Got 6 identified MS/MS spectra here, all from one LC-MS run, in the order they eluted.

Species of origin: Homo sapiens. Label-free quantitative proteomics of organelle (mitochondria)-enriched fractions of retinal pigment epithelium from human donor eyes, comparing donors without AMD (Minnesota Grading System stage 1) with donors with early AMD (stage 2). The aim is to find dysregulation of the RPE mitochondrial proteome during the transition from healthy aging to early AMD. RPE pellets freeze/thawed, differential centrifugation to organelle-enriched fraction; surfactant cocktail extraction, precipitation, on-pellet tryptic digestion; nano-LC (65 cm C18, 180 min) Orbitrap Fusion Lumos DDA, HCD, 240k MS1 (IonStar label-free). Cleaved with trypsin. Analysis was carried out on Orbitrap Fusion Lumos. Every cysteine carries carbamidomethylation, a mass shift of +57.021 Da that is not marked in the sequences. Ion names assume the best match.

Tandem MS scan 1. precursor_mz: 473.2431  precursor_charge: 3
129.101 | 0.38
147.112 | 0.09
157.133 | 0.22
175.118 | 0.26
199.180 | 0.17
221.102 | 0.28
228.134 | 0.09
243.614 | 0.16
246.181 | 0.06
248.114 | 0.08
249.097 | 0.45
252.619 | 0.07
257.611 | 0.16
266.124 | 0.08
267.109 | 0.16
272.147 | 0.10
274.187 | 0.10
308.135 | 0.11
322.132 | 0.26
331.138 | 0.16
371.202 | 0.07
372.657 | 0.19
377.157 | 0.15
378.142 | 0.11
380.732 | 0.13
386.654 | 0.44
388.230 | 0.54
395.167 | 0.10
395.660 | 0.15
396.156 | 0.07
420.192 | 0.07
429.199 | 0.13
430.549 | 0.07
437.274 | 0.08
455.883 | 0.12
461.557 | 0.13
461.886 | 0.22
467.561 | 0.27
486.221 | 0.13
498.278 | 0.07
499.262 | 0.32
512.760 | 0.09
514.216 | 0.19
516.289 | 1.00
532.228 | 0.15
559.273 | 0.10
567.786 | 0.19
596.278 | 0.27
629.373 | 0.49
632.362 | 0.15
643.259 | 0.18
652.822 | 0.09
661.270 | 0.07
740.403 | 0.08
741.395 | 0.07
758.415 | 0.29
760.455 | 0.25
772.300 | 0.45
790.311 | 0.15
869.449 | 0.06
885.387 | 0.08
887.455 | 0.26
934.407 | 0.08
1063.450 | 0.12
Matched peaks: 175.118 -> y1; 934.407 -> y7; 1063.450 -> y8; 532.228 -> y8 2+; 596.278 -> y9 2+; 652.822 -> y10 2+; 272.147 -> y4-H2O 2+; 199.180 -> a2
Peptide call: LLKEEEDEKER
Chance of being right: 0.90
Protein's organism: Homo sapiens; Stretches of unproven order: E5-E10
Likely interfering peptide: EHQHEEIQNVR/3 at m/z 473.56, with 267.109 -> b2; 274.187 -> y2; 388.230 -> y3; 395.167 -> b3; 516.289 -> y4; 629.373 -> y5; 661.270 -> b5; 758.415 -> y6; 790.311 -> b6; 887.455 -> y7

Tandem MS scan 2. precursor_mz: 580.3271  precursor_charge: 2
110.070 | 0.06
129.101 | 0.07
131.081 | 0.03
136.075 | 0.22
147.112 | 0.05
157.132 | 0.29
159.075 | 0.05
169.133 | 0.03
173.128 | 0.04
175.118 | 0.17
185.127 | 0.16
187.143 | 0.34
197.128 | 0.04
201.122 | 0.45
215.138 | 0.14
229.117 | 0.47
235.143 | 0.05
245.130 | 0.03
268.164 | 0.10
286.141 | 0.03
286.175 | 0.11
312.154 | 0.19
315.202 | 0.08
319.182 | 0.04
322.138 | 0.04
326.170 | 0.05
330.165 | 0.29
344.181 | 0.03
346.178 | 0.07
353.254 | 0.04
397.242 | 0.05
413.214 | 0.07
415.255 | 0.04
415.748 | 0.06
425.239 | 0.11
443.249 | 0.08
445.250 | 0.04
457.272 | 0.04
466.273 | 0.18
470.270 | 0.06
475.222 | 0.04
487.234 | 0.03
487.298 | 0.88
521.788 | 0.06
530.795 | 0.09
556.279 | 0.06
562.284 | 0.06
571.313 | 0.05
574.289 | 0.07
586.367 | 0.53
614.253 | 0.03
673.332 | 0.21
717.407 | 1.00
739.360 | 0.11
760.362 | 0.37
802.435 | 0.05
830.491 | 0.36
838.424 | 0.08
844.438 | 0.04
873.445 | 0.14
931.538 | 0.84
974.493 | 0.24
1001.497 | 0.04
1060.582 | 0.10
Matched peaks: 175.118 -> y1; 487.298 -> y4; 586.367 -> y5; 717.407 -> y6; 830.491 -> y7; 415.748 -> y7 2+; 931.538 -> y8; 466.273 -> y8 2+; 1060.582 -> y9; 530.795 -> y9 2+; 229.117 -> b2; 330.165 -> b3; 443.249 -> b4; 574.289 -> b5; 470.270 -> y4-NH3; 457.272 -> y8-H2O 2+; 521.788 -> y9-H2O 2+; 312.154 -> b3-H2O; 425.239 -> b4-H2O; 556.279 -> b5-H2O; 201.122 -> a2; 415.255 -> a4; 169.133 -> int VP-CO; 187.143 -> int TL-CO; 197.128 -> int VP; 215.138 -> int TL; 245.130 -> int LM; 326.170 -> int ETL-H2O; 344.181 -> int ETL; 346.178 -> int TLM; 445.250 -> int TLMV; 475.222 -> int ETLM
Peptide call: VETLMVPSKR
Chance of being right: 0.99
Protein's organism: Homo sapiens; Stretches of unproven order: P7-K9

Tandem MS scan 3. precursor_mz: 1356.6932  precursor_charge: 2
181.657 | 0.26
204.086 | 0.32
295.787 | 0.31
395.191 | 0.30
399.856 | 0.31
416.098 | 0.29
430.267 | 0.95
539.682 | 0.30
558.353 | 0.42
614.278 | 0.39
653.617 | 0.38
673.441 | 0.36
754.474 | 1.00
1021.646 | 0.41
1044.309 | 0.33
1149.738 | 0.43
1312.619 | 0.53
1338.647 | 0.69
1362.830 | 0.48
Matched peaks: 430.267 -> y4; 558.353 -> y5; 754.474 -> y7; 1021.646 -> y10; 1149.738 -> y11; 614.278 -> b6
Peptide call: SNPSEVVEFTTCPDKPGIPVKPSVK
Chance of being right: 0.90
Protein's organism: Homo sapiens; Stretches of unproven order: S1-V6, V7-D14, P16-I18, P19-V20, P22-K25

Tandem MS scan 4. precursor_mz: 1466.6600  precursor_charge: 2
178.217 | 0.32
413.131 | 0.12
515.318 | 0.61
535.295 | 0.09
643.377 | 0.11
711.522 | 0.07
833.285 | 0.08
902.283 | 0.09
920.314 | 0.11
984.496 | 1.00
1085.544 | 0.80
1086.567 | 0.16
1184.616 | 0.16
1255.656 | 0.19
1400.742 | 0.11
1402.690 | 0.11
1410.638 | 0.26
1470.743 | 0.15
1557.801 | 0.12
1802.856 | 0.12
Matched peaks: 515.318 -> y5; 643.377 -> y6; 984.496 -> y9; 1085.544 -> y10; 1184.616 -> y11; 1255.656 -> y12; 1470.743 -> y14; 1557.801 -> y15; 1802.856 -> y18; 833.285 -> b8; 920.314 -> b9; 413.131 -> b4-H2O
Peptide call: EEGDASEDSPLSSASSQAVTPDEQPTLGK
Chance of being right: 0.90
Protein's organism: Homo sapiens; Stretches of unproven order: E1-D8, P10-L11, S12-A14, S16-Q17, P21-E23, P25-K29

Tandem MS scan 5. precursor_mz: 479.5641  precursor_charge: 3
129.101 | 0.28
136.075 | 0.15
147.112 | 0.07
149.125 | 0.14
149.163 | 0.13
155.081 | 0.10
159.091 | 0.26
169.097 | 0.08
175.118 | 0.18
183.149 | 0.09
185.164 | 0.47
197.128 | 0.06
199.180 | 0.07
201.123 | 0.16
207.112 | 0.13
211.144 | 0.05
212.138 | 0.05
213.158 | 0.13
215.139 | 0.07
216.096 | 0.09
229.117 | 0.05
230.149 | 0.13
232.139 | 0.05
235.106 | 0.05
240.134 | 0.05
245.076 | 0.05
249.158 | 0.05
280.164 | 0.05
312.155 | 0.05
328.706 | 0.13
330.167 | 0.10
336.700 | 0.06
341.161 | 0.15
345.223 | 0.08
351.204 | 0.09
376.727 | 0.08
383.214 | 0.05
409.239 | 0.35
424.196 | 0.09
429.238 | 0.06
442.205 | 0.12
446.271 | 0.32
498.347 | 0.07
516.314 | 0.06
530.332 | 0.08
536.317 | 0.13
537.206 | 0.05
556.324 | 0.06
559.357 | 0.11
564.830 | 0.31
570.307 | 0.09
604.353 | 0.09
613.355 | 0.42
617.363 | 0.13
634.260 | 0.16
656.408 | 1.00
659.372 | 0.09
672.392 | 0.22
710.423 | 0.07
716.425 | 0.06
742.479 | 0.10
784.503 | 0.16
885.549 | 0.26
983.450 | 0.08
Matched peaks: 175.118 -> y1; 537.206 -> y4; 634.260 -> y5; 330.167 -> b3; 429.238 -> b4; 312.155 -> b3-H2O
Peptide call: SEIVVQFPCSDR
Chance of being right: 0.90
Protein's organism: Homo sapiens; Stretches of unproven order: S1-I3, V5-F7, C9-D11
Likely interfering peptide: LVPGWTKPITIGR/3 at m/z 479.96, with 213.158 -> b2; 232.139 -> y2; 345.223 -> y3; 446.271 -> y4; 559.357 -> y5; 656.408 -> y6; 784.503 -> y7; 885.549 -> y8

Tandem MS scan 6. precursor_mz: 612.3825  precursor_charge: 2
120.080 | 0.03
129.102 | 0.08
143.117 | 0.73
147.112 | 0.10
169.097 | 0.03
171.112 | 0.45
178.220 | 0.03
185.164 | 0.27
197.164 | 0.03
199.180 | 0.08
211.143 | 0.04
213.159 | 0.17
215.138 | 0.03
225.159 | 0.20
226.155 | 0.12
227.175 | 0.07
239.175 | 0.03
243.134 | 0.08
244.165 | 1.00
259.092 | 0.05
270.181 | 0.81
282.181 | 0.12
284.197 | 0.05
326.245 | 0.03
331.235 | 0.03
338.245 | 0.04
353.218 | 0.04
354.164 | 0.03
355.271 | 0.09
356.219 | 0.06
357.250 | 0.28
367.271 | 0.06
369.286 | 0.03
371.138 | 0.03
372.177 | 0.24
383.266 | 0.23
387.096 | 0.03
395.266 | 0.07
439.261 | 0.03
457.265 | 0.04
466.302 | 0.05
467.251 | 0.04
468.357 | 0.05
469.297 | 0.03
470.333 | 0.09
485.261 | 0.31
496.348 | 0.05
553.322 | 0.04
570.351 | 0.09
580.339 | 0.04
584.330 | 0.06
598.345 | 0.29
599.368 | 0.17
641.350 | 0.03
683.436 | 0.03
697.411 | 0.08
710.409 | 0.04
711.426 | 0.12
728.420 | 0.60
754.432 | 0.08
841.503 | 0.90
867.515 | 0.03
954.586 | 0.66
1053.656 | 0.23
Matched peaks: 147.112 -> y1; 244.165 -> y2; 357.250 -> y3; 470.333 -> y4; 599.368 -> y5; 728.420 -> y6; 841.503 -> y7; 954.586 -> y8; 1053.656 -> y9; 171.112 -> b2; 270.181 -> b3; 383.266 -> b4; 496.348 -> b5; 754.432 -> b7; 867.515 -> b8; 129.102 -> y1-H2O; 226.155 -> y2-H2O; 710.409 -> y6-H2O; 143.117 -> a2; 355.271 -> a4; 468.357 -> a5; 185.164 -> int IV-CO; 199.180 -> int LL-CO; 211.143 -> int LP; 213.159 -> int IV; 215.138 -> int LE-CO; 227.175 -> int LL; 243.134 -> int LE; 259.092 -> int EE; 326.245 -> int IVL; 354.164 -> int LEE-H2O; 356.219 -> int LLE; 372.177 -> int LEE; 485.261 -> int LLEE
Peptide call: GIVLLEELLPK
Chance of being right: 0.99
Protein's organism: Homo sapiens; Stretches of unproven order: G1-I2